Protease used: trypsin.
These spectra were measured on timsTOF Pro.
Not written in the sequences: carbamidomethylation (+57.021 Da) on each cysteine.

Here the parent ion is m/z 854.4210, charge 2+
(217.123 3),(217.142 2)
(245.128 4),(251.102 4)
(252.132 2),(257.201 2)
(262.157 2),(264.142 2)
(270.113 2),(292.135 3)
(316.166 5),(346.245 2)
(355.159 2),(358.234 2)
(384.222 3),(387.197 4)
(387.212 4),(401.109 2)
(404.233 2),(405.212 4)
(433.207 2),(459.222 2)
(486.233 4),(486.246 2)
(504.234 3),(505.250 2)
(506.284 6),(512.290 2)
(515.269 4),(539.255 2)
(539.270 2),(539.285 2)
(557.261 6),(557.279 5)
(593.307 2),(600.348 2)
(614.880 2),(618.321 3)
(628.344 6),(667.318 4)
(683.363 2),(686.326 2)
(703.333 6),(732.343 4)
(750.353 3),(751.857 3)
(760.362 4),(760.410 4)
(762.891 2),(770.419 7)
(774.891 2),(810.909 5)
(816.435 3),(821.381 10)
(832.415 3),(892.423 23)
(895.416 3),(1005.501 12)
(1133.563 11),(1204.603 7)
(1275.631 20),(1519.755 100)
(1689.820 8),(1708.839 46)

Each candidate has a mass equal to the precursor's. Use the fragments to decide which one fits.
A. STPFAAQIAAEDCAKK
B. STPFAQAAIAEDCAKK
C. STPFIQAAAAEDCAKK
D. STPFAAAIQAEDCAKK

A, sequence STPFAAQIAAEDCAKK. b and y ions matched in the spectrum: 14 for A, 11 for B, 10 for C and 10 for D.

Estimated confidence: very strong
Explained peaks: {"346.245": "y3 +AKK", "506.284": "y4 +C", "750.353": "y6 +ED", "821.381": "y7 +A", "892.423": "y8 +A", "1005.501": "y9 +I", "1133.563": "y10 +Q", "1204.603": "y11 +A", "1275.631": "y12 +A", "1519.755": "y14 +PF", "810.909": "y15^2+ +T", "433.207": "b4", "703.333": "b7 +AAQ", "816.435": "b8 +I", "732.343": "y6-18", "751.857": "y14-17^2+", "486.233": "b5-18", "557.279": "b6-18", "686.326": "b7-17", "405.212": "a4", "245.128": "int PF", "316.166": "int PFA", "384.222": "int AAQI", "628.344": "int PFAAQI"}